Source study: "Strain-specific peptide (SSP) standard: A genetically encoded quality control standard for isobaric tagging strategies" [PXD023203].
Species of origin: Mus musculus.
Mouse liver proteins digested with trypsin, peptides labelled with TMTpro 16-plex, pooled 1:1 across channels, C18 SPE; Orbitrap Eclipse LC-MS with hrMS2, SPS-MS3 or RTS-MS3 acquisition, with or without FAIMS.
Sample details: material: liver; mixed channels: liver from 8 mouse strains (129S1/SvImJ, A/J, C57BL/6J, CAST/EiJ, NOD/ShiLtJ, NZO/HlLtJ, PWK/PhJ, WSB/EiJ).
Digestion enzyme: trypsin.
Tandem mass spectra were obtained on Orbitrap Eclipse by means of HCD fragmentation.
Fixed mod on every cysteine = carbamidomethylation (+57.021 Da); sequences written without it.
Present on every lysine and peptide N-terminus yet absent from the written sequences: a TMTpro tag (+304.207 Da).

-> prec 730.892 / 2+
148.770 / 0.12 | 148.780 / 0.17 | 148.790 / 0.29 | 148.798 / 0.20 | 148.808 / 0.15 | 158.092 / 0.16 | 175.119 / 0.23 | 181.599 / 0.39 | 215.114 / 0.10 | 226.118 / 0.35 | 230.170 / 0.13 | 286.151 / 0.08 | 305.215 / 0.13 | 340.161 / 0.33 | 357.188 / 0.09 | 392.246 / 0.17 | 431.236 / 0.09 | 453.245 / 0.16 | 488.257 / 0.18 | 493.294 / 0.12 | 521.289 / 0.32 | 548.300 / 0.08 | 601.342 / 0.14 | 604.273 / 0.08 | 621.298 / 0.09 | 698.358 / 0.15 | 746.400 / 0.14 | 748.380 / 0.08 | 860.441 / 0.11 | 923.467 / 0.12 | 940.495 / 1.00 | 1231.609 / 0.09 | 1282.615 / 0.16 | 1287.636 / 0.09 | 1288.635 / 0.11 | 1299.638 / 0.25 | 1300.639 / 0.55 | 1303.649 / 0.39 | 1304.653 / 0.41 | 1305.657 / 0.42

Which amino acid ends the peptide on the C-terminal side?
Arginine, R.

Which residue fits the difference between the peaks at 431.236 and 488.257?
The gap amounts to 57.021; the matching residue is glycine (G) at residue mass 57.021.

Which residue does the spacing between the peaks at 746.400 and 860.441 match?
For a gap of 114.041, the match is asparagine (N), with residue mass 114.043.

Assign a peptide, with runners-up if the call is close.
SEPQNLGGAAGR
Confidence in the match: 0.99
Close rivals: none in contention

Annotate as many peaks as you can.
y_1-NH3+ at 158.09 | y_1+ at 175.12 | y_2-NH3+ at 215.11 | y_3-NH3+ at 286.15 | whole tag at 305.22 | internal-PQN at 340.16 | y_4-NH3+ at 357.19 | b_1+ at 392.25 | y_5+ at 431.24 | internal-PQNL at 453.25 | y_6+ at 488.26 | a_2+ at 493.29 | b_2+ at 521.29 | y_7+ at 601.34 | y_8-NH3+ at 698.36 | b_4+ at 746.40 | b_5+ at 860.44 | y_10-NH3+ at 923.47 | y_10+ at 940.50

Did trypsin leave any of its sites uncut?
It has none.

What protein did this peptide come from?
Ras-related protein Rab-5B (Rab5b, P61021), residues 184 to 195.